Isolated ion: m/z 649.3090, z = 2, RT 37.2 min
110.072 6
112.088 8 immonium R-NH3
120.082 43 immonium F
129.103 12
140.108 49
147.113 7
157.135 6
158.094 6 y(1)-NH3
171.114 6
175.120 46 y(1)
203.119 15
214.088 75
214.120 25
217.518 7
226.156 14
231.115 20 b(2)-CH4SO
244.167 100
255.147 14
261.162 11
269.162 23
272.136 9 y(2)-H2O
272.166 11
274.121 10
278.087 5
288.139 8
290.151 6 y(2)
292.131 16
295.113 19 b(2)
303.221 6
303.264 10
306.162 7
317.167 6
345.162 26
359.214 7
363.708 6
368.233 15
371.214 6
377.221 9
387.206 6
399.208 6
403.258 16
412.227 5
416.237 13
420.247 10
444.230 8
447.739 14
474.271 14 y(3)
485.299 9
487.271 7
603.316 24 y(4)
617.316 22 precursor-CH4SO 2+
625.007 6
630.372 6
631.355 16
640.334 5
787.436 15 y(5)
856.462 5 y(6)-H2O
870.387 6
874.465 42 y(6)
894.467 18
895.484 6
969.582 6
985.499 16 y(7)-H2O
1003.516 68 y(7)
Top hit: FM(+15.99)ESK(+56.03)EK(+56.03)DR (probable)
Calculated mass: 1296.6020 Da
Mass error: +1.1 ppm
Explained intensity: 35%
Backbone bonds with an ion: 7 of 8
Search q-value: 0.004
Source protein: Squalene synthase (FDFT1, P37268)
Species: Homo sapiens
Neutral mass: 1296.603 Da

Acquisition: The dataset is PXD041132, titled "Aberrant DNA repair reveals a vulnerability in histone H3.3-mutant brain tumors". This sample is of Homo sapiens origin. Recorded for this sample: strain: U2OS; material: cells (histone gel bands from total extract). The digestion used trypsin. The instrument was Q Exactive HF, and the fragmentation method was HCD.